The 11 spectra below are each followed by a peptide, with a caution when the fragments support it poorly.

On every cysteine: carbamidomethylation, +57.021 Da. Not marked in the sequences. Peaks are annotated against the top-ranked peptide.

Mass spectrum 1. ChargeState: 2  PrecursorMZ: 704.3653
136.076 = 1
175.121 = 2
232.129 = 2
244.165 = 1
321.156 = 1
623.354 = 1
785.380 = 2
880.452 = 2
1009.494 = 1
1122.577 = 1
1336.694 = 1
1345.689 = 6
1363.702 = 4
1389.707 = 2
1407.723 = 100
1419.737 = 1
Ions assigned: 175.121 [y1], 623.354 [y5], 880.452 [y7], 1009.494 [y8], 1122.577 [y9], 785.380 [b6], 321.156 [y2-NH3], 1407.723 [precursor], 136.076 [imm. Y]
What it could be:
- [Formyl]-TRLEQEIATYR (30%)
- T[Formyl]RLEQEIATYR (5%)
The fragments leave the site open.
Observed mass: 1406.716 Da

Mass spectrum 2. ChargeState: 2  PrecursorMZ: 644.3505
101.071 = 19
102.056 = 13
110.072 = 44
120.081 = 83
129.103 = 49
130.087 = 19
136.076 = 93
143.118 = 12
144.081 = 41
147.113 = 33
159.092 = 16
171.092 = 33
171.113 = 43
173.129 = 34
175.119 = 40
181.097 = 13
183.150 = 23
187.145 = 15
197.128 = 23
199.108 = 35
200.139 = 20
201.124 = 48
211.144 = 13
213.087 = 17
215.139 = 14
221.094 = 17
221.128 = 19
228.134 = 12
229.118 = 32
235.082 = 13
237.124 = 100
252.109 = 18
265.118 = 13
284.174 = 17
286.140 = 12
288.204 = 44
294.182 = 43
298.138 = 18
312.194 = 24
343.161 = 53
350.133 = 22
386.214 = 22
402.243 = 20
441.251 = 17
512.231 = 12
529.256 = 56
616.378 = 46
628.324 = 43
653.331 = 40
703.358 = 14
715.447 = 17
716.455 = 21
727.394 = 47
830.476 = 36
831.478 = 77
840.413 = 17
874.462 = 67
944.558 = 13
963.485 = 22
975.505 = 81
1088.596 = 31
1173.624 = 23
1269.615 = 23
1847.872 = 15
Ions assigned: 175.119 [y1], 529.256 [y4], 628.324 [y5], 727.394 [y6], 874.462 [y7], 975.505 [y8], 1088.596 [y9], 199.108 [b2], 312.194 [b3], 512.231 [y4-NH3], 181.097 [b2-H2O], 294.182 [b3-H2O], 171.113 [a2], 120.081 [imm. F]
What it could be:
- TPLTFVVPCPR selected as M+1 (99%)
Formula: C59H95N15O15S
Intensity explained: 31%
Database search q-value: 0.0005
Observed mass: 1286.686 Da (M+1 peak)

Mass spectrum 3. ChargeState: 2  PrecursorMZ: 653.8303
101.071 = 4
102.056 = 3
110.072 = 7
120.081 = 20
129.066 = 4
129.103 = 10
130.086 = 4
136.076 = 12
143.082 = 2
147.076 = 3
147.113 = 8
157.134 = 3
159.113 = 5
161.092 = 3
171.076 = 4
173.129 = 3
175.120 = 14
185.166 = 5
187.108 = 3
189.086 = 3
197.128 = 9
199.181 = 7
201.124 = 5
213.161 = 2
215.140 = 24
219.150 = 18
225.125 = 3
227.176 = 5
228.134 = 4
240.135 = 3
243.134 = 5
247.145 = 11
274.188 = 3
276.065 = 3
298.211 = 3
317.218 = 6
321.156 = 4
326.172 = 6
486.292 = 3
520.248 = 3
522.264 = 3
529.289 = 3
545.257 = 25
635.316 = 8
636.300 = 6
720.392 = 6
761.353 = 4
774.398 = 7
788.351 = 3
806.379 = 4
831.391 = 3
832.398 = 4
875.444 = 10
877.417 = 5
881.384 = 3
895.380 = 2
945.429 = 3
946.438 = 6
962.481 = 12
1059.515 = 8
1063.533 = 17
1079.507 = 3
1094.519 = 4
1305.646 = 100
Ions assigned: 147.113 [y1], 317.218 [y3], 774.398 [y7], 875.444 [y8], 962.481 [y9], 1063.533 [y10], 243.134 [b2], 129.103 [y1-H2O], 130.086 [y1-NH3], 225.125 [b2-H2O], 326.172 [b3-H2O], 102.056 [a1], 215.140 [a2], 1305.646 [precursor]
What it could be:
- EITSTDDNIGIK selected as M+1 (99%)
Formula: C54H92N14O23
Intensity explained: 44%
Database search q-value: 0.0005
Observed mass: 1305.646 Da (M+1 peak)

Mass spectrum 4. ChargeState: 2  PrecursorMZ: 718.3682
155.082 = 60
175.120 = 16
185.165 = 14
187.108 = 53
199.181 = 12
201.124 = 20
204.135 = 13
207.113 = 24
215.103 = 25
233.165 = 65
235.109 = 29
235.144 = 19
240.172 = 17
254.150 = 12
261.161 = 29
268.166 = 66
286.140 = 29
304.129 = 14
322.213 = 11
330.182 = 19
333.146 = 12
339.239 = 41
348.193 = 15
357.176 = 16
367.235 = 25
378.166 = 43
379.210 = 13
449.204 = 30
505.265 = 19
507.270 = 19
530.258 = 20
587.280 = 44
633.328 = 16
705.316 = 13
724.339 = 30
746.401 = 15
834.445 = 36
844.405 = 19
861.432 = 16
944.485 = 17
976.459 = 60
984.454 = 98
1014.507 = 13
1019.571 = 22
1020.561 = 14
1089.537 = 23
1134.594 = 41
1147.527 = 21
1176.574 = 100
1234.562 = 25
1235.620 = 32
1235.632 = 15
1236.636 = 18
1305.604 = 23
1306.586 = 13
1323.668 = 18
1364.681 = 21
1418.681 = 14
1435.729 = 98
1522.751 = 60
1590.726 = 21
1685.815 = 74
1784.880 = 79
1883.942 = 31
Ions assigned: 175.120 [y1], 379.210 [y3], 507.270 [y4], 834.445 [y7], 1019.571 [y9], 1134.594 [y10], 1235.632 [y11], 1364.681 [y12], 1435.729 [precursor], 1236.636 [y11+i]
What it could be:
- AETDGKDLVQGFR (90%)
Formula: C61H98N18O22
Precursor mass error: +8.0 ppm
Intensity explained: 15%
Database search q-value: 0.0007
Observed mass: 1434.722 Da

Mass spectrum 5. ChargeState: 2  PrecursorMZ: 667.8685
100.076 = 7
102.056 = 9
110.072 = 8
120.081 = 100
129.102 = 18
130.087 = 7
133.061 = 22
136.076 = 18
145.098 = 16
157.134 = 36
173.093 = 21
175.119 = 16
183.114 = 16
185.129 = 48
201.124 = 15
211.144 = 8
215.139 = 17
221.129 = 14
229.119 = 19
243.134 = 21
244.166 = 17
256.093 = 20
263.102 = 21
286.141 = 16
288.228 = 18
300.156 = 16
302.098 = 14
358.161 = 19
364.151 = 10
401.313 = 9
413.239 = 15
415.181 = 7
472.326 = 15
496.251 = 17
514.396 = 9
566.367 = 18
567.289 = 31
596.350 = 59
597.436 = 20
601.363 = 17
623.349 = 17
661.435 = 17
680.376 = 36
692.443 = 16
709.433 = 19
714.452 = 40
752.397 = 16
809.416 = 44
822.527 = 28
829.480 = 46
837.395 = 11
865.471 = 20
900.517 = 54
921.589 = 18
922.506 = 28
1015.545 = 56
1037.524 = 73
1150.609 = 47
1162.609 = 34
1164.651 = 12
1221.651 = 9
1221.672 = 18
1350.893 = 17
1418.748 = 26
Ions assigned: no assignments
What it could be: unidentified
Observed mass: 1333.722 Da

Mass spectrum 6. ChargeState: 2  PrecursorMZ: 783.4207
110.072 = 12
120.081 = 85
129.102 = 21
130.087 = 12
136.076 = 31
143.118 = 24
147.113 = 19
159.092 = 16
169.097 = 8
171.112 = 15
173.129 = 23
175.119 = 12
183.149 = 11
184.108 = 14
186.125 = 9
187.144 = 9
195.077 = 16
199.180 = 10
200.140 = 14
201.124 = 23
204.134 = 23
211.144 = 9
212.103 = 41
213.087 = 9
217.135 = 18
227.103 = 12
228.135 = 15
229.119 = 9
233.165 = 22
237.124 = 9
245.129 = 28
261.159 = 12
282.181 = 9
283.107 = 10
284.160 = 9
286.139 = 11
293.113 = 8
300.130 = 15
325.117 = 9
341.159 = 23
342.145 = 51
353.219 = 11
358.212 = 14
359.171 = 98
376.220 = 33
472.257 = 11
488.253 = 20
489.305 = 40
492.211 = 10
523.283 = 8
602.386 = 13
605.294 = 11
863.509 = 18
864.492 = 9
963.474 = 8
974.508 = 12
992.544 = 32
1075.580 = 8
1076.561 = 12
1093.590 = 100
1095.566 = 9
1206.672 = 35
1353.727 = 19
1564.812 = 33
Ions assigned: 147.113 [y1], 204.134 [y2], 376.220 [y4], 489.305 [y5], 602.386 [y6], 863.509 [y8], 992.544 [y9], 1093.590 [y10], 1206.672 [y11], 1353.727 [y12], 212.103 [b2], 359.171 [b3], 472.257 [b4], 963.474 [b8], 1076.561 [b9], 129.102 [y1-H2O], 130.087 [y1-NH3], 186.125 [y2-H2O], 358.212 [y4-H2O], 1075.580 [y10-H2O], 195.077 [b2-NH3], 341.159 [b3-H2O], 342.145 [b3-NH3], 184.108 [a2], 217.135 [internal PF-CO], 233.165 [internal FI-CO], 245.129 [internal PF], 261.159 [internal FI], 492.211 [internal TENF], 120.081 [imm. F]
What it could be:
- NPFITENFILATGK selected as M+1 (99%)
Formula: C73H113N17O21
Intensity explained: 65%
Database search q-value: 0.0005
Observed mass: 1564.827 Da (M+1 peak)

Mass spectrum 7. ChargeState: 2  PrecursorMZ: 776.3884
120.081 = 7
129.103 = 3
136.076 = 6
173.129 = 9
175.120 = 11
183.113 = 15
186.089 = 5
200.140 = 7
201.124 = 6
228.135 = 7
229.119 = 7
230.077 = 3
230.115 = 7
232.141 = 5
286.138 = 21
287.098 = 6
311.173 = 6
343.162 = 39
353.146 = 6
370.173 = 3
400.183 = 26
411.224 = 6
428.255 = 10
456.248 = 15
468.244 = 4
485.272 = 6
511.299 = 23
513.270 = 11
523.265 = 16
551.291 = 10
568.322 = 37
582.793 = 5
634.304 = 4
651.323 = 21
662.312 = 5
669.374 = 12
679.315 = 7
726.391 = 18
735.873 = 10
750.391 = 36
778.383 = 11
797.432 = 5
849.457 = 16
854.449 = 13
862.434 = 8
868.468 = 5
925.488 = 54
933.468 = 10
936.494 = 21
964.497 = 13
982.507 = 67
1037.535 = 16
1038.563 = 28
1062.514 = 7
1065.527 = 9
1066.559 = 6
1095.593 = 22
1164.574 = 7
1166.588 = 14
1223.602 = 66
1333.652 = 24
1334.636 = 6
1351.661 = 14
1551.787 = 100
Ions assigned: 175.120 [y1], 523.265 [y4], 651.323 [y5], 750.391 [y6], 849.457 [y7], 936.494 [y8], 1037.535 [y9], 1166.588 [y10], 1223.602 [y11], 1351.661 [y12], 201.124 [b2], 634.304 [y5-NH3], 1333.652 [y12-H2O], 1334.636 [y12-NH3], 183.113 [b2-H2O], 311.173 [b3-H2O], 173.129 [a2], 1551.787 [precursor], 120.081 [imm. F]
What it could be:
- VTQGT[Formyl]TSVVQSFNR (70%)
- VTQGTT[Formyl]SVVQSFNR (15%)
- VTQGTTS[Formyl]VVQSFNR (5%)
The fragments leave the site open.
Observed mass: 1550.762 Da

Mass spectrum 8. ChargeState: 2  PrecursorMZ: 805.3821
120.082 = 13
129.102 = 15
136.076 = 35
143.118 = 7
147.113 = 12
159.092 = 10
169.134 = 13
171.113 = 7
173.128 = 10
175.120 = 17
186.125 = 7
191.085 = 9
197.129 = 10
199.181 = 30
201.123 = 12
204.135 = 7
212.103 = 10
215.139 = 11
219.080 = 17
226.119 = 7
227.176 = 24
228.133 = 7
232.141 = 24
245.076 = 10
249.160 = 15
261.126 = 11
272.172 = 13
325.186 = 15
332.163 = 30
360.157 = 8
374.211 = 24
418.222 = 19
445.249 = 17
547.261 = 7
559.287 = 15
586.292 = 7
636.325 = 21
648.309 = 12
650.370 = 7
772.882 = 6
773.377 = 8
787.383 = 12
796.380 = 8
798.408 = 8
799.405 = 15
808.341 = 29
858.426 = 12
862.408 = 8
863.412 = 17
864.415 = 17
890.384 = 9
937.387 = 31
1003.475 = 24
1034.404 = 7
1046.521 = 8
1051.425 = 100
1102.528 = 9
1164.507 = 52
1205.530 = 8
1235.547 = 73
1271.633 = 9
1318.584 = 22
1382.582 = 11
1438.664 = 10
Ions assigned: 175.120 [y1], 232.141 [y2], 418.222 [y3], 547.261 [y4], 648.309 [y5], 808.341 [y6], 937.387 [y7], 1051.425 [y8], 1164.507 [y9], 1235.547 [y10], 1382.582 [y11], 227.176 [b2], 374.211 [b3], 445.249 [b4], 1034.404 [y8-NH3], 1318.584 [y11-CH4SO], 199.181 [a2], 772.882 [precursor-CH4SO(2+)], 191.085 [internal M[Oxidation]A-CO], 219.080 [internal M[Oxidation]A], 228.133 [internal LN], 261.126 [internal LM[Oxidation]], 332.163 [internal LM[Oxidation]A], 159.092 [imm. W]
What it could be:
- LLM[Oxidation]ALNECTEWGR selected as M+1 (99%)
Formula: C68H109N19O22S2
Intensity explained: 56%
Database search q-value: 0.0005
Observed mass: 1608.750 Da (M+1 peak)

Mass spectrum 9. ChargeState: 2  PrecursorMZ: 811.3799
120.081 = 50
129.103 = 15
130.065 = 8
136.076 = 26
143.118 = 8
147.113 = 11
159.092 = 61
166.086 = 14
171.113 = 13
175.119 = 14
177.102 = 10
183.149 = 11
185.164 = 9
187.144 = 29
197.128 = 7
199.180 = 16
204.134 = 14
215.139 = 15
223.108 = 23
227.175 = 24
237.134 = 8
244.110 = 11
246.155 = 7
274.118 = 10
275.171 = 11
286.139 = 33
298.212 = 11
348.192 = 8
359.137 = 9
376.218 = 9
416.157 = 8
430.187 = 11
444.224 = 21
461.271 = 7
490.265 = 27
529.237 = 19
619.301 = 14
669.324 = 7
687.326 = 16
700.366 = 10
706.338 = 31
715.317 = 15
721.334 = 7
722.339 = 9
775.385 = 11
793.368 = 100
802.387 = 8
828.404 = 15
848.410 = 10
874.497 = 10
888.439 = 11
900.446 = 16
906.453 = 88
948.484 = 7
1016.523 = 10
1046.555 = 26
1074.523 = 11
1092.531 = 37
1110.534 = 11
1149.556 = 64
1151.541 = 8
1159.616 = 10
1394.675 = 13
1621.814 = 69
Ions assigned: 147.113 [y1], 204.134 [y2], 275.171 [y3], 376.218 [y4], 490.265 [y6], 619.301 [y7], 706.338 [y8], 793.368 [y9], 906.453 [y10], 1092.531 [y11], 1149.556 [y12], 171.113 [b2], 286.139 [b3], 529.237 [b5], 715.317 [b6], 828.404 [b7], 129.103 [y1-H2O], 888.439 [y10-H2O], 1074.523 [y11-H2O], 143.118 [a2], 687.326 [a6], 244.110 [internal WG], 359.137 [internal GDW], 416.157 [internal GDWG], 430.187 [internal WGW], 444.224 [internal GWLS], 159.092 [imm. W]
What it could be:
- LGDWGWLSSEGGTAGK selected as M+1 (90%)
Formula: C72H105N19O24
Intensity explained: 55%
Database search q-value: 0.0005
Observed mass: 1620.745 Da (M+1 peak)

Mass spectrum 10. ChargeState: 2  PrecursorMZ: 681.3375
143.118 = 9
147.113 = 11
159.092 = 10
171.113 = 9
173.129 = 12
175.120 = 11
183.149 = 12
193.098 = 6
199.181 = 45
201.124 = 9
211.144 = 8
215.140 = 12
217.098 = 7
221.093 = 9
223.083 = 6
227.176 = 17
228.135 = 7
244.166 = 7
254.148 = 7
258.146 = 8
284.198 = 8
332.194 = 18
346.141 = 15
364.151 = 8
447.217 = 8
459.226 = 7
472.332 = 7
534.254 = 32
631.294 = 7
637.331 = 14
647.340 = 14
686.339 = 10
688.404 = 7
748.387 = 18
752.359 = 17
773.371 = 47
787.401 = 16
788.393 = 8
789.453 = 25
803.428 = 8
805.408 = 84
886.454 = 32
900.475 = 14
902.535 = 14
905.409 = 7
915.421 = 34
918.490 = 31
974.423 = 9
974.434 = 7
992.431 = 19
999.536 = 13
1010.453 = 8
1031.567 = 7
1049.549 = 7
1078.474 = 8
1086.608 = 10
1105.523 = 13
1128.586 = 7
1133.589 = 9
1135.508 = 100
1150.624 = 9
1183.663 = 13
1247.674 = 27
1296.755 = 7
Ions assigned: 175.120 [y1], 637.331 [y5], 752.359 [y6], 915.421 [y7], 1135.508 [y9], 227.176 [b2], 284.198 [b3], 199.181 [a2]
What it could be:
- LIGYYDESVFR (99%)
Formula: C64H92N14O19
Precursor mass error: -4.3 ppm
Intensity explained: 25%
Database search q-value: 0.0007
Observed mass: 1360.660 Da

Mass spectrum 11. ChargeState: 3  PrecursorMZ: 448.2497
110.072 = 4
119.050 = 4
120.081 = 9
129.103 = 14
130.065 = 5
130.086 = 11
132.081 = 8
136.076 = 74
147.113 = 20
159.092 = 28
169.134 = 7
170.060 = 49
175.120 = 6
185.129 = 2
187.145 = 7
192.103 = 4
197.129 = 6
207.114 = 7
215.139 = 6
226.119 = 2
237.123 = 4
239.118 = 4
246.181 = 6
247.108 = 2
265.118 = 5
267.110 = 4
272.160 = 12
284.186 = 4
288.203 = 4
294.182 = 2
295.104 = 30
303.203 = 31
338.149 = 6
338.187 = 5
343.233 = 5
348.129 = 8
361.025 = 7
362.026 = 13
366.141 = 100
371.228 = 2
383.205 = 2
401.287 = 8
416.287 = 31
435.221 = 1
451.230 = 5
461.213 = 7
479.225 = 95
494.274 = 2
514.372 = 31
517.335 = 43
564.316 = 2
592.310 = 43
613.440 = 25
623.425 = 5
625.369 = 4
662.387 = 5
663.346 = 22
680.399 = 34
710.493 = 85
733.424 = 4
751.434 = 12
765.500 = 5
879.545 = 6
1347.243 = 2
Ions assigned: 147.113 [y1], 246.181 [y2], 303.203 [y3], 416.287 [y4], 517.335 [y5], 680.399 [y6], 751.434 [y7], 295.104 [b2], 366.141 [b3], 479.225 [b4], 592.310 [b5], 663.346 [b6], 129.103 [y1-H2O], 130.086 [y1-NH3], 662.387 [y6-H2O], 733.424 [y7-H2O], 348.129 [b3-H2O], 461.213 [b4-H2O], 267.110 [a2], 338.149 [a3], 451.230 [a4], 564.316 [a5], 185.129 [internal AL], 187.145 [internal TL-CO], 197.129 [internal TL-H2O], 215.139 [internal TL], 237.123 [internal YT-CO], 247.108 [internal YT-H2O], 265.118 [internal YT], 272.160 [internal TLG], 371.228 [internal TLGV], 435.221 [internal YTLG], 110.072 [imm. H], 136.076 [imm. Y]
What it could be:
- [Formyl]-EHALLAYTLGVK (90%)
Formula: C62H99N15O18
Precursor mass error: -1.5 ppm
Intensity explained: 65%
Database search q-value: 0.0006
Observed mass: 1341.727 Da

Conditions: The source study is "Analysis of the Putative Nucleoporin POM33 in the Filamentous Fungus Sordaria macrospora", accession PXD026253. Sample origin: Sordaria macrospora. The peptides result from digestion with trypsin. Mass spectrometer: Q Exactive HF. Processing: isotope clusters collapsed and converted to charge 1; other peaks left as measured.